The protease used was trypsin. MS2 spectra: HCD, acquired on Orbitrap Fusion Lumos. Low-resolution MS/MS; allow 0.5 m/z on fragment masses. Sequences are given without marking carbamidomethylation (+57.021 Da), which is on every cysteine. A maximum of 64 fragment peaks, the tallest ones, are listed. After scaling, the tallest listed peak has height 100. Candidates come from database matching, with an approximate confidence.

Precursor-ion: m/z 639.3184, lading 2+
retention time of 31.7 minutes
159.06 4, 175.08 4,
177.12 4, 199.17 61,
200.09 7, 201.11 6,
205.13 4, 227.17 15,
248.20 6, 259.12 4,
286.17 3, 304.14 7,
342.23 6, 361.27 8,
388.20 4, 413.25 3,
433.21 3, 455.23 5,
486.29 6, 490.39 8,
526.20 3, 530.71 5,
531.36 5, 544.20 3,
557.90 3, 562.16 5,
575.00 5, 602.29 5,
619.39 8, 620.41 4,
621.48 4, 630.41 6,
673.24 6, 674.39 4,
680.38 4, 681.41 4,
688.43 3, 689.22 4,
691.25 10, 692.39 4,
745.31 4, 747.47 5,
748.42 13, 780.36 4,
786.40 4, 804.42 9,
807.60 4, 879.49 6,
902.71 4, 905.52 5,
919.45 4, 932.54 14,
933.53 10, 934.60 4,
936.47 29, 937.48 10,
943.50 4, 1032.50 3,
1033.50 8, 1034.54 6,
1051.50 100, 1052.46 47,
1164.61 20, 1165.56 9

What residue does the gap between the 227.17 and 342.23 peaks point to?
Peak-to-peak difference 115.06; matches aspartate (D), residue mass 115.03.

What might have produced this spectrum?
IIDGMEEELTK - confident, 99%

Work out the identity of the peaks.
y2 = 248.20, y3 = 361.27, y4 = 490.39, y5 = 619.39, y6 = 748.42, y7 = 879.49, y8 = 936.47, y9 = 1051.50, y10 = 1164.61, b2 = 227.17, b3 = 342.23, y5-17 = 602.29, y8-17 = 919.45, y9-18 = 1033.50, a2 = 199.17, precursor-18^2 = 630.41, y5+i = 620.41, y8+i = 937.48, y9+i = 1052.46, y10+i = 1165.56

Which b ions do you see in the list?
b2 and b3.

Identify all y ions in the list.
y2, y3, y4, y5, y6, y7, y8, y9 and y10.

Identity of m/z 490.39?
Assignment for m/z 490.39: y4, i.e. the last 4 residues (ELTK), charge 1+.